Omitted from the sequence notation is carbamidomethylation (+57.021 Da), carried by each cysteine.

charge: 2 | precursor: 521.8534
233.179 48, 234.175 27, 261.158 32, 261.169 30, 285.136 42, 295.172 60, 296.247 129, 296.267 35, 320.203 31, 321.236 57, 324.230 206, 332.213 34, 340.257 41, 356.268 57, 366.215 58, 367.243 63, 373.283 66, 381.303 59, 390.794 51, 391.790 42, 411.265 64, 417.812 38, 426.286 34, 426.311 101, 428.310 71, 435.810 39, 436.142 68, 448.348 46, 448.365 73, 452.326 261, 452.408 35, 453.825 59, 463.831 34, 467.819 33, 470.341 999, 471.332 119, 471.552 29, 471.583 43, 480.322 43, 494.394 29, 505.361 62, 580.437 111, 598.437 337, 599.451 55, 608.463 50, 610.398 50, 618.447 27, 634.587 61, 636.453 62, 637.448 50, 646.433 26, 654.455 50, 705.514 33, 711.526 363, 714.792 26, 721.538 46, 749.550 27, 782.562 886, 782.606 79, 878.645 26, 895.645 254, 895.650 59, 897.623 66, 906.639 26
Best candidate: FLALKPLLK [secure, 99%]
Molecular formula: C53H91N11O10
Mass error: -2.7 ppm
Order not fixed by the main ion series: L7-K9
Fragment ions:
- 261.158: b(2)
- 324.230: int. PLL
- 356.268: y(6)++
- 373.283: y(3)
- 391.790: y(7)++
- 426.311: int. LALK
- 452.326: y(4)-H2O
- 470.341: y(4)
- 598.437: y(5)
- 711.526: y(6)
- 782.562: y(7)
- 895.645: y(8)

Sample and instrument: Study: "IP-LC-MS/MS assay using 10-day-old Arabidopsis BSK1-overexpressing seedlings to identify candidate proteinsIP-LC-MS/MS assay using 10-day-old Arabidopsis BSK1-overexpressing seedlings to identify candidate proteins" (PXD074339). The analysed material came from Arabidopsis thaliana. The proteins underwent trypsin digestion. Precursors were fragmented using CID; instrument: timsTOF Pro.